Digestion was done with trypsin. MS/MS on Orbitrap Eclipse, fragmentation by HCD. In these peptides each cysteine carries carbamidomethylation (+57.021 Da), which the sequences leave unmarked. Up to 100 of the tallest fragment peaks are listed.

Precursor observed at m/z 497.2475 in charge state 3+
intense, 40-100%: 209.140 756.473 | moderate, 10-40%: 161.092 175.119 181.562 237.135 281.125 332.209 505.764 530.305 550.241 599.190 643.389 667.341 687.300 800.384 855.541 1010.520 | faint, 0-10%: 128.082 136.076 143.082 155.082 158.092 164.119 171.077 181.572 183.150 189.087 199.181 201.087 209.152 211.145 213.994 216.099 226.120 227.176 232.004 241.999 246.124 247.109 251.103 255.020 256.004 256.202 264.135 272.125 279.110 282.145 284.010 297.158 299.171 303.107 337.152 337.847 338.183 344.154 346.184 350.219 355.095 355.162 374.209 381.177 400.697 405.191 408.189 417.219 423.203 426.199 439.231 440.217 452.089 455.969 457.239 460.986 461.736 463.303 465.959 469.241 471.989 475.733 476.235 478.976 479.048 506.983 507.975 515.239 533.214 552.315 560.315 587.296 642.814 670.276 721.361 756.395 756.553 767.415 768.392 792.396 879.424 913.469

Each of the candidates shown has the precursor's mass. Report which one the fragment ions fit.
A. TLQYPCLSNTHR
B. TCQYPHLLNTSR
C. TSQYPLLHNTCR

C; TSQYPLLHNTCR.

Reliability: 99%
Interpreted peaks:
175.119,y1
550.241,y4
687.300,y5
344.154,y5^2+
800.384,y6
400.697,y6^2+
913.469,y7
457.239,y7^2+
1010.520,y8
505.764,y8^2+
587.296,y9^2+
189.087,b2
158.092,y1-17
533.214,y4-17
670.276,y5-17
642.814,y10-17^2+
171.077,b2-18
161.092,a2
374.209,int. YPL
136.076,imm(Y)
Looks chimeric with: HVILLANGR/2 at m/z 496.81, with b2 237.135, y3 346.184, b3 350.219, y4 417.219, b4 463.303, y5 530.305, y6 643.389, y7 756.473, y8 855.541